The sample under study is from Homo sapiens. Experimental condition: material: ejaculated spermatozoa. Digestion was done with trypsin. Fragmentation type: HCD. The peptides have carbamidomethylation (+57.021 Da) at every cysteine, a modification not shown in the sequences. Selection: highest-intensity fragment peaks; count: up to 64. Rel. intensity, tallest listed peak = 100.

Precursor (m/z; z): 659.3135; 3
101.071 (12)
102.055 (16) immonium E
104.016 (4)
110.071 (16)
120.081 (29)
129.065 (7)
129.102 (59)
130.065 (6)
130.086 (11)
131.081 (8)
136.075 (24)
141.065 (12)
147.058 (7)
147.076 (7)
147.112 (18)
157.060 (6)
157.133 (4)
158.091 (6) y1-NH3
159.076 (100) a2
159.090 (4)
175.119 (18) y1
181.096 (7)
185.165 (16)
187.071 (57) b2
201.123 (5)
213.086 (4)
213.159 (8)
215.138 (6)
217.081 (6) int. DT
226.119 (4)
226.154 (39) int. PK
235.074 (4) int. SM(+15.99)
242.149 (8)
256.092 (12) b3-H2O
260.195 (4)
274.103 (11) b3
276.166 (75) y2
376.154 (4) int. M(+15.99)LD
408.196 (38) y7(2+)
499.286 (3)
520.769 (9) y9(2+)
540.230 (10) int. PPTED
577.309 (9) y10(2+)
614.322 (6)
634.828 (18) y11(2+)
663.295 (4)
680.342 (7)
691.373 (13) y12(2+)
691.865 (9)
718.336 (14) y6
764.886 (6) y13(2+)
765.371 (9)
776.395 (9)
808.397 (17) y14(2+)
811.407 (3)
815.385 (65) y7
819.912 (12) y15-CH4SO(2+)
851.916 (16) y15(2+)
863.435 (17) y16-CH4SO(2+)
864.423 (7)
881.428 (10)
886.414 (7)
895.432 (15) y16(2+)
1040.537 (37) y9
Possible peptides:
- DASSSM(+15.99)LDLPKPPTEDTR 99%
Calculated mass: 1974.9204 Da
Mass error: -0.9 ppm
Explained intensity: 63%
Protein's organism: Homo sapiens
Order taken from the database: D1-A2, P10-K11, P13-D16